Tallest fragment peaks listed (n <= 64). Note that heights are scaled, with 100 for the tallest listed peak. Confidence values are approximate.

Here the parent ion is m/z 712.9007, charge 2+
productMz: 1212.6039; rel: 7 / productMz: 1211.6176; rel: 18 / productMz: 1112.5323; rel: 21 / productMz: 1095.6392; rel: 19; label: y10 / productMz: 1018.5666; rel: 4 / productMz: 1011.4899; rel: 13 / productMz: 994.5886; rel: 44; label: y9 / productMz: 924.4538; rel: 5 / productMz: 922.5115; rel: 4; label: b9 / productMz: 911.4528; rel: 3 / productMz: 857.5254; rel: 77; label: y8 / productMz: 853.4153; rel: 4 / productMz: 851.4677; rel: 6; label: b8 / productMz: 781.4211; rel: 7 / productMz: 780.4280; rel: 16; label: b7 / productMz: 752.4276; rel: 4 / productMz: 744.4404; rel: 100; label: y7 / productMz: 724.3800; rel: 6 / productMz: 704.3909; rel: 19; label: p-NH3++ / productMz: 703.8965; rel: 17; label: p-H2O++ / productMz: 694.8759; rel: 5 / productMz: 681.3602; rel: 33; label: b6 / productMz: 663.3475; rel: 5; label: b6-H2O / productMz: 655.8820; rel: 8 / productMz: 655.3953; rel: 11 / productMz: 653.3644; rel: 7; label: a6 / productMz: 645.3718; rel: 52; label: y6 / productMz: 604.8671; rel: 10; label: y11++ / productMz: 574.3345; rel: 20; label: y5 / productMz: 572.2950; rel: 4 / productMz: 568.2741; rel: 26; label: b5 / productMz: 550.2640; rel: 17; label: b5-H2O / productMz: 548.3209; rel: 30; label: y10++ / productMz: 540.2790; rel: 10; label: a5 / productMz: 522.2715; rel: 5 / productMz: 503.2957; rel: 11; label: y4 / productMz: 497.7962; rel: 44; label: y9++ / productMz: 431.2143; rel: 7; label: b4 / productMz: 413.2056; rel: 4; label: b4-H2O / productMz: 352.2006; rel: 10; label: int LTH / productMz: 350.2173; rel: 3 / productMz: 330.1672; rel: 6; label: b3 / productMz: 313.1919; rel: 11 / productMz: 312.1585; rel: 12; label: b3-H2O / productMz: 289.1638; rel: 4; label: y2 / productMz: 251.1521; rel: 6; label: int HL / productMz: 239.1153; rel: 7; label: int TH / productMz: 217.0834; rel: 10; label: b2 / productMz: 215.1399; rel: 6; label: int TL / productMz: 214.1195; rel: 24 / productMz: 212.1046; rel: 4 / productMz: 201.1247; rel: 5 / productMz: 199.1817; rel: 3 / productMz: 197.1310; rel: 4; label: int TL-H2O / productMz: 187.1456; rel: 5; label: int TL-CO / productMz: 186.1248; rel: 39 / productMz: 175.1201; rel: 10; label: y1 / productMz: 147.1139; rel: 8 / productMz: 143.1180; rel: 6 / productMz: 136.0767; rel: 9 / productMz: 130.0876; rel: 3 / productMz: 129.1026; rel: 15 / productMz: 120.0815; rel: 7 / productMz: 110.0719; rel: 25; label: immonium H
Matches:
1. DTLTHLVAATINR, probability 0.99
Calculated monoisotopic mass: 1423.7783 Da; Precursor error: +6.0 ppm; Intensity explained: 72%; Bonds covered: 10 of 12; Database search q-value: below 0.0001; Source protein: Dynamin family protein (C3Y92_19490, A0A4P6HRD0); Location: 203-215; Order taken from the database: D1-T2, T10-I11
Likely interfering peptide: NVVTSAEFEAMVK, 2+, precursor 712.86. Ions: 147.1139 y1, 214.1195 b2, 853.4153 y7, 924.4538 y8, 1011.4899 y9, 1112.5323 y10

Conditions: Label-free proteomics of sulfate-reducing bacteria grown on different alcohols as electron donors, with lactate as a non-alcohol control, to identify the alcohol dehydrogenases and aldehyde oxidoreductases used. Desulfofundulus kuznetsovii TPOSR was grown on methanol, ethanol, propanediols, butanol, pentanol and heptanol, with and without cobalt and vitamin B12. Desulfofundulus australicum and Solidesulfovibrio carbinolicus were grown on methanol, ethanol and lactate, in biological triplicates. Mid-exponential cells pelleted, sonicated, reduced (DTT), urea-denatured, acrylamide-alkylated, protein aggregation capture on magnetic beads, on-bead trypsin digestion, C8 cleanup; label-free nLC-MS/MS on Orbitrap Exploris 480. The sample: material: cells; genotype: wild type; treatment: electron donor: methanol; dose: 20 mM; medium: sulfate basal medium with cobalt and vitamin B12; time: mid-exponential phase. Peptides were generated by digestion with trypsin. Recorded with HCD fragmentation (instrument: Orbitrap Exploris 480).